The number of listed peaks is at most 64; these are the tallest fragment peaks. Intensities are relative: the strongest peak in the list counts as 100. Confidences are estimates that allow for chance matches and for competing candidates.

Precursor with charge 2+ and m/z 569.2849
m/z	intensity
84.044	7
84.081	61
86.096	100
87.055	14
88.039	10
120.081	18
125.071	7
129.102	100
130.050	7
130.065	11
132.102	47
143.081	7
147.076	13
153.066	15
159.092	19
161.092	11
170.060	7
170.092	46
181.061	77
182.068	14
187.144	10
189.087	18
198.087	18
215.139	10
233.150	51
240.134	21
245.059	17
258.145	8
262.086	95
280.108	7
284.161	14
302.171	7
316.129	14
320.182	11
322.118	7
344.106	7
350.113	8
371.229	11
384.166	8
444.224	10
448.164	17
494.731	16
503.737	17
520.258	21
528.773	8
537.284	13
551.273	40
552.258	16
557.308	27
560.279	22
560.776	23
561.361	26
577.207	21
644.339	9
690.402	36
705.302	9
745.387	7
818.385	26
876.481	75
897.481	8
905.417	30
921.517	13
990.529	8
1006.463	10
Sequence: NM(ox)WEKISTL [99%]
Error: +1.5 ppm; Intensity explained: 64%; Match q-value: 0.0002; Protein: Sterile alpha motif domain-containing protein 9-like (SAMD9L, Q8IVG5); Protein positions: 479-487; Species: Homo sapiens; Order taken from the database: N1-M2
Peak labels:
132.102	y1
233.150	y2
320.182	y3
561.361	y5
690.402	y6
876.481	y7
262.086	b2
448.164	b3
577.207	b4
705.302	b5
818.385	b6
905.417	b7
1006.463	b8
503.737	b8 2+
215.139	y2-H2O
302.171	y3-H2O
198.087	b2-CH4SO
245.059	b2-NH3
384.166	b3-CH4SO
494.731	b8-H2O 2+
87.055	a1
537.284	precursor-CH4SO 2+
560.279	precursor-H2O 2+
560.776	precursor-NH3 2+
161.092	int ST-CO
189.087	int ST
240.134	int EK-H2O
258.145	int EK
316.129	int WE
371.229	int EKI
444.224	int WEK
557.308	int WEKI
84.044	E-H2O immonium
84.081	K-NH3 immonium
86.096	L/I immonium
159.092	W immonium

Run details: Sample organism: Homo sapiens. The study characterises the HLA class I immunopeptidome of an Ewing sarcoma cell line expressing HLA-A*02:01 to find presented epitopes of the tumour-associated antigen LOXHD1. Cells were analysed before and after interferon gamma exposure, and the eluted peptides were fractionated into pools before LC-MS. Sample conditions: run type: fraction series; strain: SK-N-MC expressing HLA-A*02:01; material: cells; health: Ewing sarcoma; treatment: interferon gamma; dose: 100 IU/mL; time: 24 h; extract: HLA class I peptides (bb7.2 immunoprecipitation); fraction: 9. Take into account that no protease digestion was applied to these peptides. Measured on Orbitrap Fusion (HCD).